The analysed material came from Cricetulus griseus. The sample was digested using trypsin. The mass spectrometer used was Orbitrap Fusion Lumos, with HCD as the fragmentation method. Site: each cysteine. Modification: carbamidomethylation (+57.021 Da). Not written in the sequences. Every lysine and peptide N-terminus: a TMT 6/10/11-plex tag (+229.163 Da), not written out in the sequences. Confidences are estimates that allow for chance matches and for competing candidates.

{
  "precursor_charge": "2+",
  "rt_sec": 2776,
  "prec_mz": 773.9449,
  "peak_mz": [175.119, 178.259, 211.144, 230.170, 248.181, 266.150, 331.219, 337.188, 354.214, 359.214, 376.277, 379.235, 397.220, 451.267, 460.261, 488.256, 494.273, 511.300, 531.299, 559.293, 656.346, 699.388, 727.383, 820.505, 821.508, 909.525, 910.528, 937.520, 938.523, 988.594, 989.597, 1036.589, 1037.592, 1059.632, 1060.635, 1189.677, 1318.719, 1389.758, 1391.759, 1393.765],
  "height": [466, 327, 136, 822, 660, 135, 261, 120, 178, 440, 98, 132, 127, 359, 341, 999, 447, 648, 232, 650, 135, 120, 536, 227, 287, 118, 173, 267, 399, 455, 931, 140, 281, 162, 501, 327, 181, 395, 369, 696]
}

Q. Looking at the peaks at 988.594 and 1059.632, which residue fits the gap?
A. The step is 71.038; alanine (A) has residue mass 71.037 and matches it.

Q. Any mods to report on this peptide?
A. No modifications to list.

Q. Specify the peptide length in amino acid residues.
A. Length: 13 residues.

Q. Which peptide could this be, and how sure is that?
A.
1. EEAPAPLVPPAAR | firm

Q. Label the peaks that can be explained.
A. 175.119 -> y1 | 211.144 -> PL internal | 230.170 -> whole tag | 266.150 -> PAP internal | 331.219 -> a1 | 337.188 -> APAP internal | 359.214 -> b1 | 379.235 -> PAPL internal | 397.220 -> y4-NH3 | 460.261 -> a2 | 488.256 -> b2 | 494.273 -> y5-NH3 | 511.300 -> y5 | 531.299 -> a3 | 559.293 -> b3 | 656.346 -> b4 | 699.388 -> a5 | 727.383 -> b5 | 820.505 -> y8 | 909.525 -> a7 | 937.520 -> b7 | 988.594 -> y10 | 1036.589 -> b8 | 1059.632 -> y11

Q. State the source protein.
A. Methylosome protein WDR77 (Wdr77, A0A9J7JBS8), residues 3 to 15 (not unique: other genes encoding it, 1).